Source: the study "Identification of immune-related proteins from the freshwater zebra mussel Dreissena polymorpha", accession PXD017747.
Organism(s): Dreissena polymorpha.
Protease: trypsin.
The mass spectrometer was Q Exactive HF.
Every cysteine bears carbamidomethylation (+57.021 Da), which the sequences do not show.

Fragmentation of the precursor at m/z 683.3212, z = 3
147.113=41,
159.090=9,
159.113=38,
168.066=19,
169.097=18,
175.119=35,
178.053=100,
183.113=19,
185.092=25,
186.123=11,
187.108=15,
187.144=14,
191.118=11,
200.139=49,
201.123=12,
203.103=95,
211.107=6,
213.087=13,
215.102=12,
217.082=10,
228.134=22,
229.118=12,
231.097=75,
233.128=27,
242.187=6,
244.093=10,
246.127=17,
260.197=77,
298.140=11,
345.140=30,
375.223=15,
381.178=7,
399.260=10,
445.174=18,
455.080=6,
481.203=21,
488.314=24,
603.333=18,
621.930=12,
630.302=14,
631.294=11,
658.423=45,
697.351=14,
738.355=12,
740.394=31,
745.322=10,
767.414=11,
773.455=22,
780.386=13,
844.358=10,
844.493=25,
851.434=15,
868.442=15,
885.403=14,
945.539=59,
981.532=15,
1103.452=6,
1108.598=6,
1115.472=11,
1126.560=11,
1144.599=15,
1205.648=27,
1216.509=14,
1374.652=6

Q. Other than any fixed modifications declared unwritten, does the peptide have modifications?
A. Yes, this peptide has deamidation on N7.

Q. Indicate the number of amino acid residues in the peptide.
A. 17 amino acid residues.

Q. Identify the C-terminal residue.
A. That is lysine (K).

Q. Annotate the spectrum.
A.
147.113 y1
203.103 a2
213.087 b2-H2O
231.097 b2
242.187 y2-H2O
260.197 y2
345.140 b3
375.223 y3
481.203 internal HDID
603.333 y5
738.355 y12 2+
740.394 y6
981.532 y8
1144.599 y9
1374.652 y11

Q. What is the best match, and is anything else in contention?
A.
* TENLDTN(deam)DYLQHDIDLK 95%

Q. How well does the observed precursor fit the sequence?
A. We calculate m/z 683.3200, so the error is +1.7 ppm.

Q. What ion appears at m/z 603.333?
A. m/z 603.333 is identified as y5, representing the last 5 residues (DIDLK), charge 1+.